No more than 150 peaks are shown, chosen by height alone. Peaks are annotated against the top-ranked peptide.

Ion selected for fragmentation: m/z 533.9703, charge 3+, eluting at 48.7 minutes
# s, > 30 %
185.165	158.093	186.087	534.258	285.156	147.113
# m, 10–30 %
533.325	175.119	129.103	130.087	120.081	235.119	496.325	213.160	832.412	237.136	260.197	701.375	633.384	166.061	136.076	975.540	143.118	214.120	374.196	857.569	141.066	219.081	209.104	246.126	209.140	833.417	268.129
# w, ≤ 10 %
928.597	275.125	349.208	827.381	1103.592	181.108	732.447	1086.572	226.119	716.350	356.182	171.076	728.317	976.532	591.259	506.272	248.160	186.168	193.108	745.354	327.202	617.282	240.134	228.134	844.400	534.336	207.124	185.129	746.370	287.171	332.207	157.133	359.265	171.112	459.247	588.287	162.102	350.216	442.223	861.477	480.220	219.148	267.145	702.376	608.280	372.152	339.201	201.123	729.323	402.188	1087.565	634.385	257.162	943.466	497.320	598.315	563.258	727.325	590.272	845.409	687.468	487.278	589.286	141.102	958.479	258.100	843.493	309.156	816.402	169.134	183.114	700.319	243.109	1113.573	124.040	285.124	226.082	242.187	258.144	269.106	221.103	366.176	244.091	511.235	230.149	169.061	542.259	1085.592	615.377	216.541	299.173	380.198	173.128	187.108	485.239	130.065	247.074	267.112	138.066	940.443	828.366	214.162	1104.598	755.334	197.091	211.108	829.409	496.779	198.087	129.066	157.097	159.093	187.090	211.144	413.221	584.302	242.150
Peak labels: y1-H2O (129.103); y1-NH3 (130.087); y1 (147.113); a2 (185.165); a2 isotope (186.168); b2 (213.160); b2 isotope (214.162); y2-H2O (242.187); y2 (260.197); internal-VNA (285.156); internal-AVQ (299.173); b3 (327.202); internal-HVL (350.216); y3 (359.265); internal-EVH (366.176); internal-QNE (372.152); internal-VHH (374.196); internal-NEVH (480.220); internal-HHVL (487.278); y4 (496.325); y5 (633.384); y5 isotope (634.385); y6 (732.447); y7-H2O (843.493); y8 (975.540); y9-H2O (1085.592); b10-H2O (1086.572); y9 (1103.592); y9 isotope (1104.598)
Call: LVNAVQNEVHHVLK (high, 99%)
Molecular formula: C71H118N22O20; Monoisotopic mass: 1598.8893 Da; Mass error: -0.1 ppm; Bonds covered: 10 of 13; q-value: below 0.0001; Protein: RNA polymerase-associated protein RapA (rapA, B4F2H6); Residues: 875-888; Order not shown by the fragments: L1-V2, A4-V5, N7-E8

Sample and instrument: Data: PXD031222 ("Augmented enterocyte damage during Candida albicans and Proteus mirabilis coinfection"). The study covers Candida albicans and Proteus mirabilis HI4320. The sample: strain: HI4320; medium: KBM cell culture medium; treatment: none (unconditioned medium); time: 5 h. Protein cleavage by trypsin. Instrument = Q Exactive HF.